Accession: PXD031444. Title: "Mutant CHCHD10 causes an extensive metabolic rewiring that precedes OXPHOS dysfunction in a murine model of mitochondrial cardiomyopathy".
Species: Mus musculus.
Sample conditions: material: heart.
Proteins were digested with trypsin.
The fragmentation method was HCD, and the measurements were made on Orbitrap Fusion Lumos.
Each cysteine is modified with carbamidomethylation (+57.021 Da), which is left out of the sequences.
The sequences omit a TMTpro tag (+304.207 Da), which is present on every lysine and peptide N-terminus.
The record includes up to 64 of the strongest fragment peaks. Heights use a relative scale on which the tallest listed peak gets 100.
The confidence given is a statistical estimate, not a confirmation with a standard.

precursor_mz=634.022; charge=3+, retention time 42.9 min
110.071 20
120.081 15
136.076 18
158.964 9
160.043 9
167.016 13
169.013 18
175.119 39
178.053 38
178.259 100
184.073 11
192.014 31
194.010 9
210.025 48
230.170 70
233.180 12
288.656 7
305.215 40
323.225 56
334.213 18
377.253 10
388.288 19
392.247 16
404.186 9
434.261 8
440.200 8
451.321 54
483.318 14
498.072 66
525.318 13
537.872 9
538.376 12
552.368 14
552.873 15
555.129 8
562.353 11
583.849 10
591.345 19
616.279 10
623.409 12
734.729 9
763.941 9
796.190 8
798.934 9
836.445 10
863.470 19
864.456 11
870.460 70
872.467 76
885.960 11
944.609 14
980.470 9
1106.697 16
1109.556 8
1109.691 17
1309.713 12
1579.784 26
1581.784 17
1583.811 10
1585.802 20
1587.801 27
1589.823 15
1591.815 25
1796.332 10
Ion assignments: [(175.12, "y1 +R"), (525.32, "y6++"), (1309.71, "y8 +ME"), (392.25, "b1 +S"), (591.35, "b3 +QA"), (980.47, "b6 +MEE"), (863.47, "b10++"), (305.22, "tag ion")]
Possible sequences:
  SQAMEELKAER: 90%
PTMs: only the fixed ones | Matched intensity: 12% | Bond coverage: 5 of 10 | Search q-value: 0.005 | Measured neutral mass: 1899.044 Da | Order not fixed by the main ion series: Q2-A3, M4-E5, L7-E10